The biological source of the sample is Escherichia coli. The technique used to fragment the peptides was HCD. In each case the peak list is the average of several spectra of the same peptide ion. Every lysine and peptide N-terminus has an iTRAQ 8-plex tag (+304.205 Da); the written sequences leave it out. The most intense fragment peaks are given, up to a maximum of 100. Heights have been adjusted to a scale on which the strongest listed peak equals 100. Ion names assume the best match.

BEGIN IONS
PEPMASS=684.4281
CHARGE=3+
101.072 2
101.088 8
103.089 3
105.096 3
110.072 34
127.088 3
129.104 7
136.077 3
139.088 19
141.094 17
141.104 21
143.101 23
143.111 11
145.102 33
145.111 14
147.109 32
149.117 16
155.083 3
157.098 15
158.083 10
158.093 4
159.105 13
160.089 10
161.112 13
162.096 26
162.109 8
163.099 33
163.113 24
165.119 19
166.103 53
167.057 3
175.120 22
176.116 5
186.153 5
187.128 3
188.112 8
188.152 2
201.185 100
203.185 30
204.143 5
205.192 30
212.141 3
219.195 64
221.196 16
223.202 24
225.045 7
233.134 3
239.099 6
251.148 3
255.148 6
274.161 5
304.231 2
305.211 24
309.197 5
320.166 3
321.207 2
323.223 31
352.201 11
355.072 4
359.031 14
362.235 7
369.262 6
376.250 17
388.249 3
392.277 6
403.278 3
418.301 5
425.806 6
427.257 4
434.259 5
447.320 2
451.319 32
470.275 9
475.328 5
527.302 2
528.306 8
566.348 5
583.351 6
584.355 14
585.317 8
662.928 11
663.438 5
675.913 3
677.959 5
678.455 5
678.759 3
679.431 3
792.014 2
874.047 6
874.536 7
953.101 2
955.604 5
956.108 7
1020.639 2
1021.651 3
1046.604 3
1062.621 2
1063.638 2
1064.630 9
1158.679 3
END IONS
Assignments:
- imm H, 110.072
- y_1-NH3+, 158.093
- y_1+, 175.120
- y_2-NH3+, 255.148
- cleaved tag, 305.211
- y_3-NH3+, 352.201
- b_1++, 369.262
- b_2++, 447.320
- y_4+, 470.275
- precursor-NH3+++, 678.759
- y_10+, 1158.679
Proposed peptide: KRPLLHVETPPR
Match confidence: good
Explained intensity: 11%
Protein match: Shikimate kinase 1 (aroK, P0A6D7)
Taxon: Escherichia coli
Residues the ladder does not order: P3-E8, T9-P11